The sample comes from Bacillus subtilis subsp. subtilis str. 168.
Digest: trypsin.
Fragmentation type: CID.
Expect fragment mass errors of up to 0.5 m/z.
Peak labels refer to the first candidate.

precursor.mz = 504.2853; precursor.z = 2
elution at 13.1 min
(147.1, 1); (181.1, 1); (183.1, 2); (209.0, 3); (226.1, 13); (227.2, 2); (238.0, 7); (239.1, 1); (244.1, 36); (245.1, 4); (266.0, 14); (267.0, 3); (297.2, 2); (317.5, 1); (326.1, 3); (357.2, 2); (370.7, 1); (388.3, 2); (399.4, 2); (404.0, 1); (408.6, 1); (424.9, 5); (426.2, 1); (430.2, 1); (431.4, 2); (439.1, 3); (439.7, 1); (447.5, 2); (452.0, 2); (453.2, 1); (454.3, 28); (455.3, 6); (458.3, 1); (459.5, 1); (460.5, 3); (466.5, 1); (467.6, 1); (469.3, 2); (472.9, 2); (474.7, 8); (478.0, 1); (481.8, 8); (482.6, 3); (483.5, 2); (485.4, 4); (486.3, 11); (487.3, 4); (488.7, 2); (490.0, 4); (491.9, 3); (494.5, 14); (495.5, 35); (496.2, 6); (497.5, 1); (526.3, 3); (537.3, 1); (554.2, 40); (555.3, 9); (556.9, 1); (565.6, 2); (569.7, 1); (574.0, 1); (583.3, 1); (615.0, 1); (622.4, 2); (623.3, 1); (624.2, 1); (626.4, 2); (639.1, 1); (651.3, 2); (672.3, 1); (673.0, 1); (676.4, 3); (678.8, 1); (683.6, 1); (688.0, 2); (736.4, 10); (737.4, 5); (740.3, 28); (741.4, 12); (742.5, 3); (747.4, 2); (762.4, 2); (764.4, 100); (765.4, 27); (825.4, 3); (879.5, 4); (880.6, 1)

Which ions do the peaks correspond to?
244.1 y2 +PK, 357.2 y3 +L, 454.3 y4 +P, 825.4 y7 +NQE, 297.2 b2 +[Delta:H(2)C(2)]-RN, 554.2 b4 +QE, 651.3 b5 +P, 764.4 b6 +L, 226.1 y2-H2O, 747.4 b6-NH3, 526.3 a4, 736.4 a6, 495.5 p-H2O^2, 455.3 y4 13C, 555.3 b4 13C, 765.4 b6 13C

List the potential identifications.
[Delta:H(2)C(2)]-RNQEPLPK (confidence 85%) / something else (confidence 15%)

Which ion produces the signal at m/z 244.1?
It is y2 at m/z 244.1: the last 2 residues (PK), charge 1+.

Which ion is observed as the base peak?
At m/z 764.4 the ion is b6, which denotes the first 6 residues (RNQEPL), charge 1+.

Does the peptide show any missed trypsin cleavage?
After R1; 1 in total.